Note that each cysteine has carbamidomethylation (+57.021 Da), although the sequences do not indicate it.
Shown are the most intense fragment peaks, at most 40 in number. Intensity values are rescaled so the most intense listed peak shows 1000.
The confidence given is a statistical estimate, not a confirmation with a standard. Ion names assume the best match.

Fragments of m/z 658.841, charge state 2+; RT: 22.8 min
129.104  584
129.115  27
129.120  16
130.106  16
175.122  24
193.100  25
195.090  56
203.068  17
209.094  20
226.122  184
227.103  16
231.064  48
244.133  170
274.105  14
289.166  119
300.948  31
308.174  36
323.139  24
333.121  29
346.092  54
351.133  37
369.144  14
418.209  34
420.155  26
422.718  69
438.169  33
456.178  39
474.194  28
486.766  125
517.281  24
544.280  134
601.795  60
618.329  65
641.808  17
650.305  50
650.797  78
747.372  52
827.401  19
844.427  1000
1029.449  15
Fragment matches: 195.090 b2 | 308.174 b3
Assignment: GHLVSSPEHPEK
Posterior probability: 45%
Next best: none found
Precursor neutral mass: 1315.667 Da

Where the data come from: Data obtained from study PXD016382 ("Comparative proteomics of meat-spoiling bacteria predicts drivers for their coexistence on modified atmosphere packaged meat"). Experimental condition: material: bacterial cells; medium: meat simulation medium; time: exponential growth phase. Digested with trypsin. Which instrument and fragmentation? Q Exactive HF-X and HCD.